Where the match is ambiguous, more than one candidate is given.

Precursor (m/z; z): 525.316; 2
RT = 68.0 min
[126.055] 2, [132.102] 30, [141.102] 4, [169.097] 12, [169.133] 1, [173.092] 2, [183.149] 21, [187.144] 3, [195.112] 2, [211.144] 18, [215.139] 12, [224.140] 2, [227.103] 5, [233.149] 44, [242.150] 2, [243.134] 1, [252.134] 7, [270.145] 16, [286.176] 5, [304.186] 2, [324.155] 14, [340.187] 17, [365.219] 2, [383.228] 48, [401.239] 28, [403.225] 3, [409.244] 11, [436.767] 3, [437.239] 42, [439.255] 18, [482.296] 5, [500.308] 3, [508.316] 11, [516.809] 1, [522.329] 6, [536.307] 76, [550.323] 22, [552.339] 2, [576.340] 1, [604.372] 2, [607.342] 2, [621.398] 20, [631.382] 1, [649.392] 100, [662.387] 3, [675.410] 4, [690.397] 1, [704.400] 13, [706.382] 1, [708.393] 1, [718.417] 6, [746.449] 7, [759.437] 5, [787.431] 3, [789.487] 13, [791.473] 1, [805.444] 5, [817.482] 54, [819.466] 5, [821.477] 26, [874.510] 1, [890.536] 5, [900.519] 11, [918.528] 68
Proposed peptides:
1. LPPEIVPATL (98%)
PTMs: none
Bond coverage: 7 of 9
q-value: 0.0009
Peak assignments:
- 649.39: b6
- 536.31: PPEIV internal
- 918.53: b9
- 817.48: b8
- 383.23: y4-H2O
- 233.15: y2
- 437.24: b4
- 132.10: y1
- 401.24: y4
- 821.48: y8-H2O
- 550.32: b5
- 183.15: a2
- 621.40: a6
- 211.14: b2
- 439.26: PEIV internal
- 340.19: PEI internal
- 270.15: PAT internal
- 324.16: PPE internal
- 789.49: a8
- 215.14: y2-H2O
- 169.10: PA internal
- 900.52: b9-H2O
- 409.24: a4
- 746.45: b7
- 252.13: PAT-H2O internal
- 522.33: a5
- 227.10: PE internal
- 482.30: y5-H2O
- 890.54: a9
- 286.18: y3-H2O
- 141.10: PA-CO internal
- 500.31: y5
- 173.09: AT internal
- 607.34: PEIVPA internal
- 195.11: PP internal
- 304.19: y3
- 631.38: b6-H2O
- 243.13: EI internal

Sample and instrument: organism=Homo sapiens. Experimental condition: strain: C1R.B*07:02; material: B-lymphoblastoid cells; genotype: transfected with HLA-B*07:02; treatment: uninfected; extract: HLA class I peptides immunopurified with W6/32 antibody; fraction: pool 4. Which protease was used? None; the peptides were measured undigested. The mass spectrometer used for acquisition was Q Exactive.